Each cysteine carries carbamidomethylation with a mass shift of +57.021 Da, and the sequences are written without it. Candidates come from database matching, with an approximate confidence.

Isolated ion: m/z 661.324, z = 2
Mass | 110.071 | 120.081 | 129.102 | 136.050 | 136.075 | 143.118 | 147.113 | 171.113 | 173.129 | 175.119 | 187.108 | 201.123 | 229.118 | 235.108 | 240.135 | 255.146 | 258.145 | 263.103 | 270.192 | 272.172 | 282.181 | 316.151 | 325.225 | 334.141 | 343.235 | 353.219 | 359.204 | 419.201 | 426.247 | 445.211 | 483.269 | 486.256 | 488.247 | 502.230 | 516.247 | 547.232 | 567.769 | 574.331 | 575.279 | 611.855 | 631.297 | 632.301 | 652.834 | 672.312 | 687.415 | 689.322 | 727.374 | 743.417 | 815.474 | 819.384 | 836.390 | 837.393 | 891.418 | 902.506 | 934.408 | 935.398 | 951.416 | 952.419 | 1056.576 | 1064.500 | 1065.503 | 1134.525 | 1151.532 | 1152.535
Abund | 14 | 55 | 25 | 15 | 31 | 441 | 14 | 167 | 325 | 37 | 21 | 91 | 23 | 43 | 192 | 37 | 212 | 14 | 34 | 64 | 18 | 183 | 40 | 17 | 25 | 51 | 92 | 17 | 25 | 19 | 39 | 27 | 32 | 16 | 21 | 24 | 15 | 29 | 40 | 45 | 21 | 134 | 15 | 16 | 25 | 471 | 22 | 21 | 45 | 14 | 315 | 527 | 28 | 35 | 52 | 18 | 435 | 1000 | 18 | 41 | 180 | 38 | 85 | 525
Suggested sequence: AVSIDFGGSESPR (prob. 99%)
Modifications: none
Formula: C56H88N16O21
Calculated monoisotopic mass: 1320.6310 Da
Bond coverage: 11 of 12
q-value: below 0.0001
Protein match: Amine oxidase domain-containing protein (KIW84_015059, A0A9D5BPR0)
Location: 264-276
Residues whose order the peaks leave open: A1-V2
Marked peaks: 120.081 imm(F), 143.118 a(2), 171.113 b(2), 173.129 internal SI-CO, 175.119 y(1), 187.108 internal VS, 201.123 internal SI, 229.118 internal ID, 235.108 internal DF-CO, 240.135 b(3)-H2O, 255.146 y(2)-NH3, 258.145 b(3), 263.103 internal DF, 272.172 y(2), 316.151 internal SID, 353.219 b(4)-H2O, 359.204 y(3), 486.256 b(5), 488.247 y(4), 575.279 y(5), 632.301 y(6), 689.322 y(7), 836.390 y(8), 951.416 y(9), 1064.500 y(10), 1151.532 y(11)

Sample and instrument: Source species: Lathyrus oleraceus. Sample conditions: material: chloroplast membrane fraction; extract: sucrose gradient membrane fraction, in-gel tryptic digest. Proteins were proteolysed with trypsin. Acquisition instrument: Orbitrap Eclipse.